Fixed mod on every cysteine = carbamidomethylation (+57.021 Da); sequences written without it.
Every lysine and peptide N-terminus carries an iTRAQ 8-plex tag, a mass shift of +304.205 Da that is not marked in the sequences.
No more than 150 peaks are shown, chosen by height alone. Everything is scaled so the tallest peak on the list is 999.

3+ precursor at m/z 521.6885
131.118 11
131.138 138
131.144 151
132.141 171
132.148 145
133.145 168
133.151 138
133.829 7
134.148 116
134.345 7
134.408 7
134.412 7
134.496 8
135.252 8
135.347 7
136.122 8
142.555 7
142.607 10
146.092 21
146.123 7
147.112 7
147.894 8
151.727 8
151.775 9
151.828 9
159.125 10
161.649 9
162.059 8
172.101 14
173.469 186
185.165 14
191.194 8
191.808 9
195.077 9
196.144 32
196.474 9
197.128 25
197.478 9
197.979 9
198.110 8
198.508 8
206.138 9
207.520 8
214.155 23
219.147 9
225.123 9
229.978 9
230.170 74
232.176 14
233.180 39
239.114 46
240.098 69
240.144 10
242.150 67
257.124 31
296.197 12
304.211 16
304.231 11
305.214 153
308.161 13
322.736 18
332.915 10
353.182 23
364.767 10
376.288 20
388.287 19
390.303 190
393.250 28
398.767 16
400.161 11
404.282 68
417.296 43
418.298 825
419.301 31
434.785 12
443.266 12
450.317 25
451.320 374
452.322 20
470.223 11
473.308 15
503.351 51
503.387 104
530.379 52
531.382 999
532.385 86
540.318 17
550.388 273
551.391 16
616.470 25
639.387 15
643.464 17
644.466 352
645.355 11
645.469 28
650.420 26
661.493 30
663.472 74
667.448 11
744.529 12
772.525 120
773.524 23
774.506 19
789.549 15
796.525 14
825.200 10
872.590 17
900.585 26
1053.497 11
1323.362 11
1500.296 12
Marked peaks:
451.320	y1
550.388	y2
663.472	y3
418.298	b1
531.382	b2
644.466	b3
772.525	b4
900.585	b5
532.385	y2-H2O
645.469	y3-H2O
773.524	y4-H2O
774.506	y4-NH3
390.303	a1
503.387	a2
616.470	a3
744.529	a4
872.590	a5
214.155	int(LQ-CO)
242.150	int(LQ)
257.124	int(QQ)
305.214	whole tag
419.301	b1 M+1
452.322	y1 M+1
551.391	y2 M+1
Call: LILQQLVK 0.99
Mods: only the fixed ones
Formula: C59[13C]14H131N17[15N]2O17
Theoretical neutral mass: 1562.0381 Da
Error: +3.6 ppm
Share of listed intensity explained: 60%
Backbone bonds with an ion: 7 of 7
Protein: General negative regulator of transcription subunit 1 (CDC39, P25655)
Organism: Saccharomyces cerevisiae
Observed mass: 1562.044 Da
Order not shown by the fragments: none

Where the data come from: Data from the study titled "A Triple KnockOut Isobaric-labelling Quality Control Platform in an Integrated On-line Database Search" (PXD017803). Origin (species): Saccharomyces cerevisiae. The peptides come from proteins digested with trypsin. Ion dissociation was performed by HCD.